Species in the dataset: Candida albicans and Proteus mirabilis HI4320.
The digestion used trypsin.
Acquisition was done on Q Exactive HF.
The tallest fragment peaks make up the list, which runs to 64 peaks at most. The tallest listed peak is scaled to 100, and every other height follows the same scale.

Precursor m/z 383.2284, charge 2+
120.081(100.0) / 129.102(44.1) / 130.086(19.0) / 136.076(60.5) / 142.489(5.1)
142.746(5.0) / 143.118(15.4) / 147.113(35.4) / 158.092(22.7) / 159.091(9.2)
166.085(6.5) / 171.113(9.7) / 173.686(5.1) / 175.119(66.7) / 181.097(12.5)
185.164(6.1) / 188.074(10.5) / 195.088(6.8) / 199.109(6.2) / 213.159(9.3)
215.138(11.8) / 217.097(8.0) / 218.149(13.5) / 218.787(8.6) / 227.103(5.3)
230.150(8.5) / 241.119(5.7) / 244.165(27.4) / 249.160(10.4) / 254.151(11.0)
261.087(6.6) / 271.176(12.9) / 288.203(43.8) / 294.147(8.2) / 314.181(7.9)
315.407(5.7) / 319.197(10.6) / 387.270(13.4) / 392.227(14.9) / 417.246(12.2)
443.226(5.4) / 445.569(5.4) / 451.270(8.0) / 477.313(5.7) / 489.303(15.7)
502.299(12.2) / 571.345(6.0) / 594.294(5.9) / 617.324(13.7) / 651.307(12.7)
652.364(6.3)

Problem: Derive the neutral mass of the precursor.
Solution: Applying (m/z − 1.00728) × 2 yields 764.442 Da.

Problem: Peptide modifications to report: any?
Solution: Nope.

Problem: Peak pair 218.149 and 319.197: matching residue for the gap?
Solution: Difference 101.048, in line with threonine (T) (residue mass 101.048).

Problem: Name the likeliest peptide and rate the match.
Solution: IYGLTAK
Confidence: very high, 98%
Could also be: nothing close

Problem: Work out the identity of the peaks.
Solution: 136.076 is imm. Y, 129.102 is y1-H2O, 147.113 is y1, 130.086 is y1-NH3, 489.303 is y5, 218.149 is y2, 319.197 is y3, 249.160 is a2, 652.364 is y6